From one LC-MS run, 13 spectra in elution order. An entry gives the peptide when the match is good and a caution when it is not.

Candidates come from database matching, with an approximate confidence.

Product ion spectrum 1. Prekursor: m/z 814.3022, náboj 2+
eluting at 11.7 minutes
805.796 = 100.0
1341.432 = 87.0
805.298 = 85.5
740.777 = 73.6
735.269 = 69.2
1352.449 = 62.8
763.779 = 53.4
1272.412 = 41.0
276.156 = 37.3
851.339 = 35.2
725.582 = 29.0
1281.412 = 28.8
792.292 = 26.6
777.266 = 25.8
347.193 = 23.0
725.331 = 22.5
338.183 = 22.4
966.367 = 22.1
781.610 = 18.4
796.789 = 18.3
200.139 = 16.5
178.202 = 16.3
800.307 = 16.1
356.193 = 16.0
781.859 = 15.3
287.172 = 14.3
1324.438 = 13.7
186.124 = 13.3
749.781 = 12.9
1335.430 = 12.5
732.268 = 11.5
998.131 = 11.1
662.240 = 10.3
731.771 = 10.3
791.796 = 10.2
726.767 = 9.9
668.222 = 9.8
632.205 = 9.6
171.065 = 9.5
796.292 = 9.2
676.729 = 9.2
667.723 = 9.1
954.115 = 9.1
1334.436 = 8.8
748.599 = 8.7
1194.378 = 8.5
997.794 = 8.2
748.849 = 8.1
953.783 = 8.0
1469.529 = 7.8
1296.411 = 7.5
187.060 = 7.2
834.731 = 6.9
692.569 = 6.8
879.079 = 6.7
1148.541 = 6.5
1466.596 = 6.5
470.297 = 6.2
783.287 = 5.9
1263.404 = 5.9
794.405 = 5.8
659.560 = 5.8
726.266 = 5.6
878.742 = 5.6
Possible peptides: no confident match

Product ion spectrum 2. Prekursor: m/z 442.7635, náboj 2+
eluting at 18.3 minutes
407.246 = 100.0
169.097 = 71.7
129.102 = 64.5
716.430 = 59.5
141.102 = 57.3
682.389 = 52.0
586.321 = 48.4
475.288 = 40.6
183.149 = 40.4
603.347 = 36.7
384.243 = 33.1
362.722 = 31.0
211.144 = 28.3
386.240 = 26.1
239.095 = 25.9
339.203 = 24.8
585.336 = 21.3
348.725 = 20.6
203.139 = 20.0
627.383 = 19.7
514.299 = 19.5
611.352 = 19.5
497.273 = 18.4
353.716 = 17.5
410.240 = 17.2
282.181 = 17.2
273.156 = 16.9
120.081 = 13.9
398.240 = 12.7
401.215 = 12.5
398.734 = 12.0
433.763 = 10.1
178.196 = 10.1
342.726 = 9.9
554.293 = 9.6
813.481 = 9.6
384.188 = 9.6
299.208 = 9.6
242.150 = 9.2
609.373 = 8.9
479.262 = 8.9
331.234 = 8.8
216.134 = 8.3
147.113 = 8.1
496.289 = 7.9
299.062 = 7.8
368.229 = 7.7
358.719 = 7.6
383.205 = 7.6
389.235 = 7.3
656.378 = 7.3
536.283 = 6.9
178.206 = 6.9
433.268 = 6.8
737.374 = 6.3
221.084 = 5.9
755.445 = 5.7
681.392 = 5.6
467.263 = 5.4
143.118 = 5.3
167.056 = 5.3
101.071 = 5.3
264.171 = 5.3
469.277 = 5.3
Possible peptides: {"APLQGSKIA": "secure"}
Precursor error: -0.3 ppm
Fragment matches:
407.25 → y8++
169.10 → b2
716.43 → y7
141.10 → a2
682.39 → b7
586.32 → y6-NH3
475.29 → y5
183.15 → int. PL-CO
603.35 → y6
211.14 → int. PL
386.24 → int. GSKI
339.20 → int. PLQ
585.34 → y6-H2O
203.14 → y2
611.35 → int. PLQGSK
410.24 → b4
282.18 → b3
273.16 → int. GSK
398.24 → b8++
401.22 → int. QGSK
398.73 → y8-NH3++
433.76 → parent-H2O++
554.29 → b6
813.48 → y8
242.15 → int. LQ
331.23 → y3
216.13 → int. SK
358.72 → y7++
389.24 → b8-H2O++
536.28 → b6-H2O
467.26 → b5
101.07 → imm Q
264.17 → b3-H2O

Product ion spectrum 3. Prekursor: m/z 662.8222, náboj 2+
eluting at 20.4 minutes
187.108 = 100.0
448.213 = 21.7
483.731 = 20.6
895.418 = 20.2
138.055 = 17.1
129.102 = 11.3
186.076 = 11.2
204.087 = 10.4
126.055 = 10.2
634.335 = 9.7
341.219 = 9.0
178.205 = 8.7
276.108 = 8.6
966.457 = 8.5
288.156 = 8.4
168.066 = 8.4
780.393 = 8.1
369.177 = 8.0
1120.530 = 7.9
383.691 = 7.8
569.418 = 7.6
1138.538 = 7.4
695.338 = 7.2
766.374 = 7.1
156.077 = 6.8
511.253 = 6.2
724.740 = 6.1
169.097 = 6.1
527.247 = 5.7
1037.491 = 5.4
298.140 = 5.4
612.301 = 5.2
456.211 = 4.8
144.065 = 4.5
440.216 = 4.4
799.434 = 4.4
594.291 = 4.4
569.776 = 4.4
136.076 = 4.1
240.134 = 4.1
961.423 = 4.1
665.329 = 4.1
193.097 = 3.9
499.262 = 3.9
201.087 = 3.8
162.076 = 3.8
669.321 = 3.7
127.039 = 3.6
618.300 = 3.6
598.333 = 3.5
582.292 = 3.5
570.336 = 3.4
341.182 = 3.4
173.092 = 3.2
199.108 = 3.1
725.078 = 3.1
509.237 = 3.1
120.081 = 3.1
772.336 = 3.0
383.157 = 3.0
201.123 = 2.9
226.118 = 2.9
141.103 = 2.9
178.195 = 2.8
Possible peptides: {"APAESAPAAEAATPA": "secure"}
Precursor error: -0.6 ppm
Fragment matches:
187.11 → y2
895.42 → b10
966.46 → b11
288.16 → y3
780.39 → y9-H2O
369.18 → b4
1120.53 → b13-H2O
1138.54 → b13
695.34 → b8
766.37 → b9
511.25 → int. PAAEAA
169.10 → b2
527.25 → b6
1037.49 → b12
298.14 → int. PAE
612.30 → y7-H2O
456.21 → b5
440.22 → int. PAAEA
240.13 → b3
201.09 → int. AE
341.18 → y4-H2O
173.09 → int. AT
199.11 → int. TP
509.24 → b6-H2O
141.10 → a2

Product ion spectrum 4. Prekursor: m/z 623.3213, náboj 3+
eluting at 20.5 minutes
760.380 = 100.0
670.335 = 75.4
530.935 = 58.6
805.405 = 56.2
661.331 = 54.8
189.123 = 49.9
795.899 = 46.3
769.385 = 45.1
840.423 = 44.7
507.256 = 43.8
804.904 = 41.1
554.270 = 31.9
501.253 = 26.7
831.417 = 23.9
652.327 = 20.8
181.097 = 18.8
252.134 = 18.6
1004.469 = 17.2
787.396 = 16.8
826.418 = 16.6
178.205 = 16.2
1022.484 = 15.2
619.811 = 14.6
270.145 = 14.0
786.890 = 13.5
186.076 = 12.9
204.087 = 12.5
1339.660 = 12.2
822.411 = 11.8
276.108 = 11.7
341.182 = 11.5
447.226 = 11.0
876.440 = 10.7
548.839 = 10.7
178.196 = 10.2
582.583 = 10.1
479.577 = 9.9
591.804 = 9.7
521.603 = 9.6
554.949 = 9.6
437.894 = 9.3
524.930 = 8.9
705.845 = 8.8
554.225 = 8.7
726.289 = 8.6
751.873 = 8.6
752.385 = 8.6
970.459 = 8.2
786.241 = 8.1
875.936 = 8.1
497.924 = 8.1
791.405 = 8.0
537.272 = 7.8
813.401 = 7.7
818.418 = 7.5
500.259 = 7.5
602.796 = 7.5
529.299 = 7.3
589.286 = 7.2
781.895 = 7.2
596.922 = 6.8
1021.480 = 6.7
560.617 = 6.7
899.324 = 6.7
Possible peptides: {"RSANAKTSTTYGTPTAAAV": "probable"}
Precursor error: -0.8 ppm
Fragment matches:
760.38 → b15-H2O++
670.34 → b13++
805.41 → b16++ isotope
661.33 → b13-H2O++
189.12 → y2
795.90 → b16-H2O++
769.39 → b15++
840.42 → b17++
804.90 → b16++
501.25 → b10-NH3++
831.42 → b17-H2O++
252.13 → int. PTA-H2O
619.81 → b12++
270.15 → int. PTA
1339.66 → b13
341.18 → int. PTAA
876.44 → b18++ isotope
875.94 → b18++
500.26 → b5
529.30 → y6

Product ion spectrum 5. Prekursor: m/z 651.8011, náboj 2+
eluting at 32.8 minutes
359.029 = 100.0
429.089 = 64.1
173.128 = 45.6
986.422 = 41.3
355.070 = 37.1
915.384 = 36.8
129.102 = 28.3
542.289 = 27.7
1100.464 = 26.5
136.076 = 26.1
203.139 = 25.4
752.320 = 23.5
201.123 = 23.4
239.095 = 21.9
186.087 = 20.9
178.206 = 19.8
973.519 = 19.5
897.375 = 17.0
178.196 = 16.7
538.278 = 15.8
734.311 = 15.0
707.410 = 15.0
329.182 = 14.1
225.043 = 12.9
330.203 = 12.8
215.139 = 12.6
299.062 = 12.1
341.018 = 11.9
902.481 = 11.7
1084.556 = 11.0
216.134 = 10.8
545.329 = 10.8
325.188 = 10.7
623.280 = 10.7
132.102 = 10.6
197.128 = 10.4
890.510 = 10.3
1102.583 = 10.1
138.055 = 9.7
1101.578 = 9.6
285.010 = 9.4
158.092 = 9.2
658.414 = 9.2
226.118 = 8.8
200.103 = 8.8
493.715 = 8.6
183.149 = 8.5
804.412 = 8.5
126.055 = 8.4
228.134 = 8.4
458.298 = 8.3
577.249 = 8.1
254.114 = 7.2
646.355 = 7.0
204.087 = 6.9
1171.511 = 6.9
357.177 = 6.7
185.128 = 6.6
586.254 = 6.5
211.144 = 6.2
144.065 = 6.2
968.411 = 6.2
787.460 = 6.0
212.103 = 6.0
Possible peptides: {"EINHEEYANAL": "secure"}
Precursor error: -0.9 ppm
Fragment matches:
986.42 → b8
915.38 → b7
1100.46 → b9
136.08 → imm Y
203.14 → y2
752.32 → b6
897.38 → b7-H2O
734.31 → b6-H2O
329.18 → a3
215.14 → a2
623.28 → b5
132.10 → y1
493.72 → b8++
577.25 → b10-H2O++
1171.51 → b10
357.18 → b3
185.13 → y2-H2O
586.25 → b10++
968.41 → b8-H2O

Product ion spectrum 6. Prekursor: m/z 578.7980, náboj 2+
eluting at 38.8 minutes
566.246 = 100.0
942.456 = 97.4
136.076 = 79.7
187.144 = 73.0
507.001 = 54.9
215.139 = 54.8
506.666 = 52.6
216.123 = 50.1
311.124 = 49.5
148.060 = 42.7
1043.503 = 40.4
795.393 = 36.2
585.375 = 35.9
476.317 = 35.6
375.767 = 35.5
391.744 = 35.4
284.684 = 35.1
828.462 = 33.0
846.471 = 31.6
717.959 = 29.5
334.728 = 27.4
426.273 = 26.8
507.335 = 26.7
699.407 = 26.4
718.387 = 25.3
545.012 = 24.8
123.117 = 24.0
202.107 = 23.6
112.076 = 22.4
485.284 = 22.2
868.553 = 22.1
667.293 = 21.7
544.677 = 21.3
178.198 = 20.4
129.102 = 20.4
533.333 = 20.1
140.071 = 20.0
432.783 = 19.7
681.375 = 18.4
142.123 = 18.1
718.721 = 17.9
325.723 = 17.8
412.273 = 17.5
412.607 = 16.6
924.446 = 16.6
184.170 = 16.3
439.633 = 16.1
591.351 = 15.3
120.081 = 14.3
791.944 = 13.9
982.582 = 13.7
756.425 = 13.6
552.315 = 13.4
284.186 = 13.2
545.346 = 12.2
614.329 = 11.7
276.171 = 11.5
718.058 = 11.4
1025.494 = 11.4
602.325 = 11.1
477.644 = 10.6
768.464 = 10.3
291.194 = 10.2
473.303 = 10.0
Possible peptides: {"ITFKTPGTYE": "secure"}
Precursor error: +0.2 ppm
Fragment matches:
566.25 → y5
942.46 → y8
136.08 → imm Y
187.14 → a2
215.14 → b2
311.12 → y2
148.06 → y1
1043.50 → y9
795.39 → y7
828.46 → b8-H2O
846.47 → b8
667.29 → y6
924.45 → y8-H2O
591.35 → b5
120.08 → imm F
276.17 → int. FK
1025.49 → y9-H2O

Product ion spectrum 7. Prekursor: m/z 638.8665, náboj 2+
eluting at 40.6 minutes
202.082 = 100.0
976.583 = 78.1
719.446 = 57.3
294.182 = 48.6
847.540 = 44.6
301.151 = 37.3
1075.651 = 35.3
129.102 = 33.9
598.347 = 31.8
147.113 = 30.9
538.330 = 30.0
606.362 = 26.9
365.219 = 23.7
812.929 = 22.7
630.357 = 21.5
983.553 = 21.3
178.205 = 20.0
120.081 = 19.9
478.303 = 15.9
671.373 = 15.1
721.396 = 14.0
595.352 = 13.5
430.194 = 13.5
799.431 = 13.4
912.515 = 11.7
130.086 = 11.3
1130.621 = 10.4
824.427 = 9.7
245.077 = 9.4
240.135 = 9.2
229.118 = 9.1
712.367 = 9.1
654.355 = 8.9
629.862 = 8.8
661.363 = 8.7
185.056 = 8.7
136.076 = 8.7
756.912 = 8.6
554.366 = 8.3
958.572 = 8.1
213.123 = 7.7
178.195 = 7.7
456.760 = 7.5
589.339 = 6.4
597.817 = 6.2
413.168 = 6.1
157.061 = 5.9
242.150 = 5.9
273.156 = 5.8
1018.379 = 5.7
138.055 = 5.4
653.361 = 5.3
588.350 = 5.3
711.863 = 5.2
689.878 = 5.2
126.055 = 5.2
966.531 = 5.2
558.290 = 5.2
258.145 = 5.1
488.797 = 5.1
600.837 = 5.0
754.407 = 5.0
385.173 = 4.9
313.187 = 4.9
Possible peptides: {"SNVEKIQLAFK": "secure"}
Precursor error: -0.2 ppm
Fragment matches:
202.08 → b2
976.58 → y8
719.45 → y6
294.18 → y2
847.54 → y7
301.15 → b3
1075.65 → y9
129.10 → y1-H2O
147.11 → y1
538.33 → y9++
606.36 → y5
365.22 → y3
630.36 → parent-NH3++
983.55 → b9
120.08 → imm F
478.30 → y4
671.37 → b6
595.35 → y10++
430.19 → b4
799.43 → b7
912.52 → b8
130.09 → y1-NH3
1130.62 → b10
240.14 → int. EK-H2O
229.12 → int. VE
629.86 → parent-H2O++
185.06 → b2-NH3
958.57 → y8-H2O
456.76 → b8++
589.34 → y5-NH3
413.17 → b4-NH3
242.15 → int. IQ
273.16 → a3
653.36 → b6-H2O
966.53 → b9-NH3
558.29 → b5
258.15 → int. EK
488.80 → y8++
313.19 → int. QLA

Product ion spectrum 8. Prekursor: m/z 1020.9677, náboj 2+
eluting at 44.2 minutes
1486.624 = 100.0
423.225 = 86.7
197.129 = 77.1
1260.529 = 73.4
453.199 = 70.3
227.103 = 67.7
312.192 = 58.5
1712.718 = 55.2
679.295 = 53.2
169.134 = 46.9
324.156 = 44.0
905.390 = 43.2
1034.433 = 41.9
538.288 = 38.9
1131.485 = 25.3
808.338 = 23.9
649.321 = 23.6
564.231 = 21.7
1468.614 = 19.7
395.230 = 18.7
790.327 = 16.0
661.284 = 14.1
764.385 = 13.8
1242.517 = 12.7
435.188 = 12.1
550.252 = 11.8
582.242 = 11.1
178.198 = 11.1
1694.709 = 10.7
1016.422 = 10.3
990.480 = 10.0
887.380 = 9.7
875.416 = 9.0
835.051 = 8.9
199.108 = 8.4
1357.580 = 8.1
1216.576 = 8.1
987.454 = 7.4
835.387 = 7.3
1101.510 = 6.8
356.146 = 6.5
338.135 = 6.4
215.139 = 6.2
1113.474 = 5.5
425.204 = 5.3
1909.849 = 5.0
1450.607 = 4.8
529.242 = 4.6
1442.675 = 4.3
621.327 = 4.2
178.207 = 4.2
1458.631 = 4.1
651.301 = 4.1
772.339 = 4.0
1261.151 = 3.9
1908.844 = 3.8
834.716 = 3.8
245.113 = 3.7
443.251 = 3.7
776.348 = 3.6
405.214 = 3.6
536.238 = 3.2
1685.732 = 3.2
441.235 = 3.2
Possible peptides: not identified

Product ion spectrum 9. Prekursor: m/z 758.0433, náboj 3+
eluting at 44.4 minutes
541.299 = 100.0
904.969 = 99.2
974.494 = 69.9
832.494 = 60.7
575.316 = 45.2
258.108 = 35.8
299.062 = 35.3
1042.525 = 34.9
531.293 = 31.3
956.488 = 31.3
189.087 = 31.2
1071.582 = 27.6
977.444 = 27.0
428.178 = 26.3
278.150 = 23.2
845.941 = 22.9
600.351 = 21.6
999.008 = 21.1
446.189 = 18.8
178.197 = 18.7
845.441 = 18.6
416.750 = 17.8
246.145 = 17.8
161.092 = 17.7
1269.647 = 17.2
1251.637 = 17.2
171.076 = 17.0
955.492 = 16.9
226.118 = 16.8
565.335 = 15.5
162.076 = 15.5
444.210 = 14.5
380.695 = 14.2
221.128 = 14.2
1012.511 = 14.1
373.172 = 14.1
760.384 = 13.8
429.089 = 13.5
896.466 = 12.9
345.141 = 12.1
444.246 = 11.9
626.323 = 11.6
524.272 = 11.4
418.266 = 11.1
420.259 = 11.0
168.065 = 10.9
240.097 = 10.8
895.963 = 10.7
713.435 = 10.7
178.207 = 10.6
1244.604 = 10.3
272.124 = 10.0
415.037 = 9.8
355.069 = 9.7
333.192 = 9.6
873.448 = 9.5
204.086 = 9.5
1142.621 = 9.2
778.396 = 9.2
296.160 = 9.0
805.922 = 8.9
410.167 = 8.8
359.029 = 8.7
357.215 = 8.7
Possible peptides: {"STSSTPTGAAHNEAQPGIFGKLT": "probable"}
Precursor error: -2.2 ppm
Fragment matches:
904.97 → y18++
832.49 → y8
258.11 → b3-H2O
1042.53 → y21++
189.09 → b2
600.35 → int. PGIFGK
999.01 → y20++
446.19 → b5-H2O
416.75 → y8++
161.09 → a2
171.08 → b2-H2O
955.49 → y19++
565.34 → y5
373.17 → int. SSTP
896.47 → y18-H2O++ isotope
345.14 → b4-H2O
418.27 → y4
895.96 → y18-H2O++
333.19 → int. FGK
1142.62 → y11-H2O
805.92 → y16++

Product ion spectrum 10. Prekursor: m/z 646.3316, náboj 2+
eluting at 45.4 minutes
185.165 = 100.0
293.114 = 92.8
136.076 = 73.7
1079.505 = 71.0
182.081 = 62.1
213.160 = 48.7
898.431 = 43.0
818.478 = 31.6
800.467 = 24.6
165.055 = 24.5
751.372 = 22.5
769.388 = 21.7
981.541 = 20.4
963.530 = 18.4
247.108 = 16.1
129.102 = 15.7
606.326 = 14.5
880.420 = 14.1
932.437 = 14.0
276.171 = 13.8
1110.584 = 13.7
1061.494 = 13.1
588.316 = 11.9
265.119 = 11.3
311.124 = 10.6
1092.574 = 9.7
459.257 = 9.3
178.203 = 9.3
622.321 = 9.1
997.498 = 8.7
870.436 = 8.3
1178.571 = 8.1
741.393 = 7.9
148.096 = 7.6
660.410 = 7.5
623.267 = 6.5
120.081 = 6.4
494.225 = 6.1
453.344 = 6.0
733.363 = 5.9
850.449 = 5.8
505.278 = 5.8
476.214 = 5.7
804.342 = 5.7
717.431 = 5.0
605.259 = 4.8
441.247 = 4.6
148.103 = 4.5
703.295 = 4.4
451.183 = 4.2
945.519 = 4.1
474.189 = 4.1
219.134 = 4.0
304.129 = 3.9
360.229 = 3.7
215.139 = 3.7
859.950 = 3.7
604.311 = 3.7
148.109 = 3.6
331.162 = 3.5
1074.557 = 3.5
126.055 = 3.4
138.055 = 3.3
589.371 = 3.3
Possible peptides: {"IVFKTAGTYEY": "secure"}
Precursor error: -0.7 ppm
Fragment matches:
185.17 → a2
293.11 → y2-H2O
136.08 → imm Y
1079.51 → y9
182.08 → y1
213.16 → b2
818.48 → b8
800.47 → b8-H2O
981.54 → b9
963.53 → b9-H2O
247.11 → int. TY-H2O
932.44 → y8
276.17 → int. FK
1110.58 → b10
1061.49 → y9-H2O
265.12 → int. TY
311.12 → y2
1092.57 → b10-H2O
1178.57 → y10
660.41 → b6
120.08 → imm F
804.34 → y7
717.43 → b7
703.30 → y6
451.18 → int. GTYE
474.19 → y3
360.23 → b3
331.16 → int. TAGT
589.37 → b5

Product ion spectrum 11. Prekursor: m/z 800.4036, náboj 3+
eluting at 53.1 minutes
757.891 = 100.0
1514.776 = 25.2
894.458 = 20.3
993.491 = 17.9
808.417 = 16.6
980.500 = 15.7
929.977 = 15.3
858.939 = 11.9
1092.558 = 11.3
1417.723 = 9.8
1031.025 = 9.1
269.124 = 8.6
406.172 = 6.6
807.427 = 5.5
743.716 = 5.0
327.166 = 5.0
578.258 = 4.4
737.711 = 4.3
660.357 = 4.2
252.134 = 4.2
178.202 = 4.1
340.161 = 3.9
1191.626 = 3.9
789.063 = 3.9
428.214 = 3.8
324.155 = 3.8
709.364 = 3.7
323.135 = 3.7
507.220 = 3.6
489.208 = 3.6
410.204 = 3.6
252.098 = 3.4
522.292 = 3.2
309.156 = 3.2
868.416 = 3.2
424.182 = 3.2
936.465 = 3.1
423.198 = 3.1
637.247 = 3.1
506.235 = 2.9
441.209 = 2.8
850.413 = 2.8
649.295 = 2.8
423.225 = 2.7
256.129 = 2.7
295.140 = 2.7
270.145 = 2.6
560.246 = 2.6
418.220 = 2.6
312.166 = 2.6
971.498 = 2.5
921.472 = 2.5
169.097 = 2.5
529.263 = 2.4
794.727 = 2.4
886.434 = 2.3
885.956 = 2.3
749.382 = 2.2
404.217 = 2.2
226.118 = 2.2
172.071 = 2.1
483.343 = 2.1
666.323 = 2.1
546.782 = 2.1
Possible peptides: no confident match

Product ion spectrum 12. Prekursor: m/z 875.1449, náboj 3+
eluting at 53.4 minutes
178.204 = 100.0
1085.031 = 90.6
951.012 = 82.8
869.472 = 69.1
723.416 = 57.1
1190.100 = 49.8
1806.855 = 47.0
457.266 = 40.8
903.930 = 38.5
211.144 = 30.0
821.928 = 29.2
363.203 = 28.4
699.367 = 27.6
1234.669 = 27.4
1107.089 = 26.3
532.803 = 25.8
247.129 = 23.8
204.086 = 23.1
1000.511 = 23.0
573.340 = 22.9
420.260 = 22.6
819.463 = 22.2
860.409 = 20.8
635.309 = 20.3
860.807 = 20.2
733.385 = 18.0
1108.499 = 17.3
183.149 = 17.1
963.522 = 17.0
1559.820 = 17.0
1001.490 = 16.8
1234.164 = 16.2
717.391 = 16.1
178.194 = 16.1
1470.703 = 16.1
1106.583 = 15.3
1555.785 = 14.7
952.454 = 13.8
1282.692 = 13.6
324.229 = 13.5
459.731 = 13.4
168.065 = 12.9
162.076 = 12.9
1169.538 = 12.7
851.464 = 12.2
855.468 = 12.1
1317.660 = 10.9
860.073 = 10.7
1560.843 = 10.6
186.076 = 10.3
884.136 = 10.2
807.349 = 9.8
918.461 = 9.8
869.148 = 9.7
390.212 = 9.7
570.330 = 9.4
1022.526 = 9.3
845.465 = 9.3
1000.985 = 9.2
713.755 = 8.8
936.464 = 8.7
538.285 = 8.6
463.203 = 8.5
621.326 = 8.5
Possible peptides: {"RAAIPVDNARPLQNVNGRPVTFFA": "uncertain"}
Fragment matches:
951.01 → y17++
869.47 → parent-NH3+++
723.42 → b7
1234.67 → y23++ isotope
1107.09 → y20++ isotope
532.80 → b10++
963.52 → b18-NH3++
1559.82 → y14
1234.16 → y23++
1106.58 → y20++
869.15 → parent-H2O+++

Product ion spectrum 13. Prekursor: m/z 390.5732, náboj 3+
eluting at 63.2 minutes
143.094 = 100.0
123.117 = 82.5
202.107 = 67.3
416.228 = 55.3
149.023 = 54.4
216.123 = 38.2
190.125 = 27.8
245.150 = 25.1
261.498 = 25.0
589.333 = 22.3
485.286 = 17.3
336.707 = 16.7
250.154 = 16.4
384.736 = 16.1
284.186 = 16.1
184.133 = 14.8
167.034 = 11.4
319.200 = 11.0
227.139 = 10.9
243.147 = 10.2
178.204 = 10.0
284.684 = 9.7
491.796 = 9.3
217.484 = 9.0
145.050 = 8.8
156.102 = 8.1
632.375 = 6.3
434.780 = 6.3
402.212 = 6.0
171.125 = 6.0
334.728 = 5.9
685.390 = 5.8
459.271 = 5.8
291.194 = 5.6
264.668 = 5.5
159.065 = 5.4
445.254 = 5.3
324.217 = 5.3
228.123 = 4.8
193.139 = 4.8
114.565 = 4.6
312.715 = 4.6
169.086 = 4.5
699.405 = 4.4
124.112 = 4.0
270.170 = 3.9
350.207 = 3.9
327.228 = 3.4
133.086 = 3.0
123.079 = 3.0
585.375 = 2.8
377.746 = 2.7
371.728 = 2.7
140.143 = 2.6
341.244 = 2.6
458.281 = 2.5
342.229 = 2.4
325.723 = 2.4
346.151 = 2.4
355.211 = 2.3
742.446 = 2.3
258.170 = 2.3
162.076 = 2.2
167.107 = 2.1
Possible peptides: no confident match

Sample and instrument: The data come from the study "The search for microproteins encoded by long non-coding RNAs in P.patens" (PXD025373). The sample derives from Physcomitrium patens. Peptidomic mass spectrometry of the moss Physcomitrella patens was used to validate translation of small open reading frames predicted in long non-coding RNAs. Endogenous peptide extraction as described previously; LC-MS/MS on a Q Exactive HF. Sample details: material: gametophore; extract: endogenous peptides. No protease step here; the peptides were measured undigested. The instrument in this experiment was Q Exactive HF; ions were fragmented by HCD.